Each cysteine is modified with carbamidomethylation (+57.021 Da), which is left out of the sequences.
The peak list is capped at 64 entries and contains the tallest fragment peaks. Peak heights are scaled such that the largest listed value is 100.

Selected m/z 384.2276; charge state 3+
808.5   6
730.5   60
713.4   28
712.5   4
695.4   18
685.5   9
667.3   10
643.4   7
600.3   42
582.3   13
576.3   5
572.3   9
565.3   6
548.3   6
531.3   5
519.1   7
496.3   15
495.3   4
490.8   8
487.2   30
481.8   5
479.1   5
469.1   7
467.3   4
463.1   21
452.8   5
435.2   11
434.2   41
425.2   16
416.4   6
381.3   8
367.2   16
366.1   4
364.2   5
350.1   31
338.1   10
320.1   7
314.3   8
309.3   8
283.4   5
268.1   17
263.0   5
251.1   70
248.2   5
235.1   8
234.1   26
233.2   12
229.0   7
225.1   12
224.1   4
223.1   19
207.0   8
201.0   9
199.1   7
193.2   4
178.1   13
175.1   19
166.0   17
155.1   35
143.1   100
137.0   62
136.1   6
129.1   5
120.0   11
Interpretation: GLLHSFDLLK[+8.0142]
ID confidence: 99%
Matched intensity: 40%
Neutral mass: 1149.661 Da
Assignments: 155.1 y1, 268.1 y2, 381.3 y3, 496.3 y4, 643.4 y5, 730.5 y6, 434.2 y7(2+), 490.8 y8(2+), 137.0 y1-H2O, 364.2 y3-NH3, 713.4 y6-NH3, 143.1 a2, 120.0 imm F

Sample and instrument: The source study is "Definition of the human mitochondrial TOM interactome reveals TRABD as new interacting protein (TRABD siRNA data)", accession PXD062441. The biological material was derived from Homo sapiens. Experimental condition: strain: HEK293 Flp-In T-REx; material: whole cell lysate; medium: SILAC DMEM high glucose with 10% dialyzed FBS; time: 72 h after siRNA transfection; silac mix: TRABD siRNA versus non-targeting siRNA. Digested with trypsin. These are HCD spectra acquired on Orbitrap Ascend. Fragment masses are of low resolution, good to about 0.5 m/z.